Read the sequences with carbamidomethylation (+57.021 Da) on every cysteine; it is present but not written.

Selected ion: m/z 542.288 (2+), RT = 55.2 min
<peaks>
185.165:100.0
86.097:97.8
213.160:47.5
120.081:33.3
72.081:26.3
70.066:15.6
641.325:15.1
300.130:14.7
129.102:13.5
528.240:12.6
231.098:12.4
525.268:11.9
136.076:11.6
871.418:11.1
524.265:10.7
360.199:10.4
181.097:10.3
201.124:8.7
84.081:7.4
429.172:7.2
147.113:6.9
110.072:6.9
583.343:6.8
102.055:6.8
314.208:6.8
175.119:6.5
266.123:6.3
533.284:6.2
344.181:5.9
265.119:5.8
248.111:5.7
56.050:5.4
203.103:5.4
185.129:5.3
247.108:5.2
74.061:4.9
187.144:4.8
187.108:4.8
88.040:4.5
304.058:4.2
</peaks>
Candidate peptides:
#1 LVTEIVEHSG (0.99)
Bond coverage: 6 of 9; Protein's organism: Cryptococcus neoformans; Measured neutral mass: 1082.561 Da
Peak annotations: {"V immonium": 72.081, "T immonium": 74.061, "L/I immonium": 86.097, "E immonium": 102.055, "H immonium": 110.072, "a2": 185.165, "int. VT": 201.124, "int. TE-CO": 203.103, "b2": 213.160, "int. TE": 231.098, "y3": 300.130, "b3": 314.208, "int. TEI": 344.181, "y4": 429.172, "y5": 528.240, "precursor-H2O(2+)": 533.284, "y6": 641.325, "y8": 871.418}

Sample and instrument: Organism of origin: Cryptococcus neoformans VNI. Sample details: strain: clinical isolate 2807 (VNI); material: cytoplasmic protein extract of yeast cells; medium: minimal medium. Proteins were cut into peptides with trypsin. What were the spectra measured on? Q Exactive HF.